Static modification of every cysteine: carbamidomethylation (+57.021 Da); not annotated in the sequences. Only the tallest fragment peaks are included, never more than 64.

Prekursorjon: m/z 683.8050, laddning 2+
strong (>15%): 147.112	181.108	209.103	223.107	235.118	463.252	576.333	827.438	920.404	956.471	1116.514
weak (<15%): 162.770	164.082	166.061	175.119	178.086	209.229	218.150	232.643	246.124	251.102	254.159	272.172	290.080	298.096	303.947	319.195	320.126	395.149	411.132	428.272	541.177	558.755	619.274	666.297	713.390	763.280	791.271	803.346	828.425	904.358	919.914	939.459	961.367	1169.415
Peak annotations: y1 = 147.112; y2 = 218.150; y3 = 319.195; y5 = 463.252; y6 = 576.333; y7 = 713.390; y8 = 827.438; y9 = 956.471; y10 = 1116.514; y10 2+ = 558.755; b2 = 251.102; b3 = 411.132; b6 = 791.271; b7 = 904.358; b8 = 961.367; y9-NH3 = 939.459; a2 = 223.107; a6 = 763.280; int(CE) = 290.080; int(CENH) = 541.177
Rank 1: SYCENHLGSTAK
Confidence: confident, 99%
Error: -2.1 ppm; Share of listed intensity explained: 56%; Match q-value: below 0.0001; Taxon: Homo sapiens

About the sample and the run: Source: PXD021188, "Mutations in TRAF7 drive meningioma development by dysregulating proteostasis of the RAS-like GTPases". organism=Homo sapiens. The sample: material: primary meningeal cells; extract: tryptic digest, total proteome. Protease used: trypsin. The mass spectrometer used for acquisition was Q Exactive HF.